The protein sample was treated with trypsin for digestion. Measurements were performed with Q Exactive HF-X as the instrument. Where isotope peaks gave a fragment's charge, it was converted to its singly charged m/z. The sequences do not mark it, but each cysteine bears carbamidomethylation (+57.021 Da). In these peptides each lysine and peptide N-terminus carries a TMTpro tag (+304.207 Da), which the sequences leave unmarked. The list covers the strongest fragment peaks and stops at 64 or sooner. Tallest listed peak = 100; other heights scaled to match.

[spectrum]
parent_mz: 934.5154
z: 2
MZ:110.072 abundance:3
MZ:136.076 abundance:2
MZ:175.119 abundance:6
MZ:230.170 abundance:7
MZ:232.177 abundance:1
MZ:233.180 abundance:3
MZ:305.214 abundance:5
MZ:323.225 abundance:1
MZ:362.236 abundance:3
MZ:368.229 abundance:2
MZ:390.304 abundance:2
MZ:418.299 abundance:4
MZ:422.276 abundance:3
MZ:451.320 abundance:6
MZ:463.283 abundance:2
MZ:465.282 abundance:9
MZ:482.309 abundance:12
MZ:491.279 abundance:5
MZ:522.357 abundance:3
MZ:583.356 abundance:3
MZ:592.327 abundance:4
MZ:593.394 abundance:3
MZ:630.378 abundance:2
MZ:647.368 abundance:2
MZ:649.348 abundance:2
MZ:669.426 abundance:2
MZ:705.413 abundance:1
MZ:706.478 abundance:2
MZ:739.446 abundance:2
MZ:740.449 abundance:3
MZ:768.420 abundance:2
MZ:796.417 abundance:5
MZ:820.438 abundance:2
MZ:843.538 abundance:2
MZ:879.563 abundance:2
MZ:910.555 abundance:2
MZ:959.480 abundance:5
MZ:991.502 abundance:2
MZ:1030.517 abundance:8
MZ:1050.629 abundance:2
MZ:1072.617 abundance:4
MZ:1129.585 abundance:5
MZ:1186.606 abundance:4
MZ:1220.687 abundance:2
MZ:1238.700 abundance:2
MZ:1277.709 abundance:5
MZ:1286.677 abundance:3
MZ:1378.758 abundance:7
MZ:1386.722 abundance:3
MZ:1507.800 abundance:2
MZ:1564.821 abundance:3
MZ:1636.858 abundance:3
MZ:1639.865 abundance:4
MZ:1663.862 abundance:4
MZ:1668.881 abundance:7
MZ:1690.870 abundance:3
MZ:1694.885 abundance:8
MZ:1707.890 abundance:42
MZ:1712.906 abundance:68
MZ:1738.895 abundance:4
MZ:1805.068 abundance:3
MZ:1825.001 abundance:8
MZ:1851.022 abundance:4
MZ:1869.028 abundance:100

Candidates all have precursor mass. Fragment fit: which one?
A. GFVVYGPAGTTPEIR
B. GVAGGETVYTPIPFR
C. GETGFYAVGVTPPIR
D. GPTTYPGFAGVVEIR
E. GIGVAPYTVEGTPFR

Answer: C
Matches (b and y ions) = 2 for A, 2 for B, 15 for C, 2 for D and 2 for E.

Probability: 99%
Fragment matches: y4+ (482.309), y4-NH3+ (465.282), b7+ (1030.517), y1+ (175.119), b5+ (796.417), b2+ (491.279), tag ion (305.214), b8+ (1129.585), b6+ (959.480), b3+ (592.327), y10+ (1072.617), b9+ (1186.606), b1+ (362.236), y5+ (583.356), b11+ (1386.722), y7+ (739.446), b4+ (649.348), a5+ (768.420), a2+ (463.283), imm(Y) (136.076), y3-NH3+ (368.229)